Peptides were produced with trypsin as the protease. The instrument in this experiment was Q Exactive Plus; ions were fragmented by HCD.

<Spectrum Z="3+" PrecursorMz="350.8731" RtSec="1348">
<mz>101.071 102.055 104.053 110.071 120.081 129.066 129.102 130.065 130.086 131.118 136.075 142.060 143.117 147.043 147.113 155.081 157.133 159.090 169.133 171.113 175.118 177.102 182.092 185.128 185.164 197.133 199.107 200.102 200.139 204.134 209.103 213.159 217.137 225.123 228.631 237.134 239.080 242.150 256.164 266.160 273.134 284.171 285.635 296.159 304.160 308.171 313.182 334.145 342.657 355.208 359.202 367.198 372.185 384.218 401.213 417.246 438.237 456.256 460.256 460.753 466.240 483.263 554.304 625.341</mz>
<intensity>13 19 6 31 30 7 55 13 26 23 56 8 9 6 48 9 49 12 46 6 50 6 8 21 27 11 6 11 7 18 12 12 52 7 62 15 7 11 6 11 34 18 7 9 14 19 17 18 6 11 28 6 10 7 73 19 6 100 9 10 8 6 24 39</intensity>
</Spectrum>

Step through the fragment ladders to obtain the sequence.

The precursor ion at m/z 350.8731 carries charge 3+, so its neutral mass is 1049.597 Da.

y ladder (C-terminus first), start = water + proton (19.018):
y1 147.113: +128.095 = K
y2 284.171: +137.058 = H
y3 355.208: +71.037 = A
y4 483.263: +128.055 = Q
y5 554.304: +71.041 = A
y6 625.341: +71.037 = A
How far from the last y ion to MH+? 425.26 = a stretch that the mass alone does not identify

Result: <gap 425.26>AAQAHK, incomplete where a mass is shown.

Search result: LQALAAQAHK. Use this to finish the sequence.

LQAL weighs 425.264, for the gap of 425.26.
Total: 1049.598 Da calculated, 1049.597 Da from the precursor.

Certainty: very strong, 99%
Fragment assignments: 129.102 y1-H2O; 147.113 y1; 625.341 y6; 110.071 imm H; 130.086 y1-NH3; 554.304 y5; 284.171 y2; 101.071 imm Q; 355.208 y3; 242.150 b2; 266.160 y2-H2O; 460.753 y9-NH3 2+; 296.159 b3-NH3; 466.240 y4-NH3; 225.123 b2-NH3; 256.164 ALA internal; 483.263 y4